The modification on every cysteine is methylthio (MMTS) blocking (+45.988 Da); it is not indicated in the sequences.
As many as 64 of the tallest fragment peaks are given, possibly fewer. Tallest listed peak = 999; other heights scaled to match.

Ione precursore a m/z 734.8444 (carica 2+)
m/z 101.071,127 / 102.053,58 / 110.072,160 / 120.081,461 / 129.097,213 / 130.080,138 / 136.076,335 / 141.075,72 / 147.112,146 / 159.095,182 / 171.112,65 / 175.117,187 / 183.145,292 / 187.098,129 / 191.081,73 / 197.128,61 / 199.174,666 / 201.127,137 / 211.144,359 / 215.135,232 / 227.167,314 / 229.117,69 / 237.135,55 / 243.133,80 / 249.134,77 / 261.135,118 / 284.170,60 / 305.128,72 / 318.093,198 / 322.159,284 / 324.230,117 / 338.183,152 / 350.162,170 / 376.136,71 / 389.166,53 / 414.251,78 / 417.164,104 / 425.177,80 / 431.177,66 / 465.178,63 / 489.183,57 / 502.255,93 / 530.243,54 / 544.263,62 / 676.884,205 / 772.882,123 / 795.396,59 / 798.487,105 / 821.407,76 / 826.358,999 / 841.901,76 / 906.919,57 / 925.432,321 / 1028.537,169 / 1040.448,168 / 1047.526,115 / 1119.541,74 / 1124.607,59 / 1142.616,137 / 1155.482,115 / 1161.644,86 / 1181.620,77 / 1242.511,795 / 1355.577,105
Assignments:
  175.117 y1+ +R
  338.183 y2+ +Y
  826.358 y6+
  925.432 y7+ +V
  1040.448 y8+ +D
  1155.482 y9+ +D
  1242.511 y10+ +S
  1355.577 y11+ +L
  544.263 b5+
  318.093 int SDD
  417.164 int SDDV
  431.177 int LSDD
  489.183 int PICE
  136.076 imm Y
Rank 1: ILSDDVPICEYR - 0.99
Precursor error: +0.3 ppm
Explained intensity: 35%
Backbone bonds with an ion: 8 of 11
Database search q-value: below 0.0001
Protein: UV excision repair protein RAD23 (RAD23A, A0A8V0XK64)
Species: Gallus gallus
Residues the ladder does not order: P7-E10

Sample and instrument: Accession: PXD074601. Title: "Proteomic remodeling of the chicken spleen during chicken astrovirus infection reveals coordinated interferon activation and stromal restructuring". Sample species: Gallus gallus. Spleen homogenized in SDS buffer, FASP digestion with trypsin/LysC after TCEP reduction and MMTS alkylation; nanoAcquity UPLC RP-18 160 min gradient, Q Exactive, data-dependent top-12 MS/MS, label-free quantification. Experimental condition: strain: specific-pathogen-free White Leghorn; material: spleen; time: 4 days post-infection. The enzyme used for digestion was trypsin. Spectra from Q Exactive.